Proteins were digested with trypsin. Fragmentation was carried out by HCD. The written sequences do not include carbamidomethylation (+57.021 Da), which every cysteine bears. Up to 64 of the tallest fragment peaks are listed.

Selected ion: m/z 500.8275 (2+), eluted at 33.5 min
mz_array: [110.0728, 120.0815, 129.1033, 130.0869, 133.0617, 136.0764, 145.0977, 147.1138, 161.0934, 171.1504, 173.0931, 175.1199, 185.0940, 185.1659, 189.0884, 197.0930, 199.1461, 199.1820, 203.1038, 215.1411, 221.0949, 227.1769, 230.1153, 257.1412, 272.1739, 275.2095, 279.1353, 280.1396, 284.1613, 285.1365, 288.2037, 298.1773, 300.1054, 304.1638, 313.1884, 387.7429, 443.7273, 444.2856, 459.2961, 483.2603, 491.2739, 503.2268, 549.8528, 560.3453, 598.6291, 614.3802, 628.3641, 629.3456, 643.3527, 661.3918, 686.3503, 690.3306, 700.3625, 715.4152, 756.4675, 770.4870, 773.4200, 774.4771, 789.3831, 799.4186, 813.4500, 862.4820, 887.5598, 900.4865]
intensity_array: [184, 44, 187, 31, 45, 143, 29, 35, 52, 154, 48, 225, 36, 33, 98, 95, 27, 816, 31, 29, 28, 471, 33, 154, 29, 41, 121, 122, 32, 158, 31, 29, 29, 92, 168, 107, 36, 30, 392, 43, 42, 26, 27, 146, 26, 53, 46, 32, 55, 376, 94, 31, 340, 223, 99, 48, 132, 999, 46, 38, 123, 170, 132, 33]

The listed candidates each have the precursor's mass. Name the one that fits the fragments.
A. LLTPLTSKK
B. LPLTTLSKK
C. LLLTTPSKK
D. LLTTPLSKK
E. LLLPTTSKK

Option: C; peptide: LLLTTPSKK.

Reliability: almost certain, 99%
What each peak is:
| m/z | ion |
|---|---|
| 129.1033 | y(1)-H2O |
| 130.0869 | y(1)-NH3 |
| 147.1138 | y(1) |
| 185.0940 | int. PS |
| 199.1820 | a(2) |
| 203.1038 | int. TT |
| 215.1411 | int. LT |
| 227.1769 | b(2) |
| 275.2095 | y(2) |
| 313.1884 | int. PSK |
| 387.7429 | y(7)^2 |
| 444.2856 | y(8)^2 |
| 459.2961 | y(4) |
| 560.3453 | y(5) |
| 661.3918 | y(6) |
| 756.4675 | y(7)-H2O |
| 774.4771 | y(7) |
| 887.5598 | y(8) |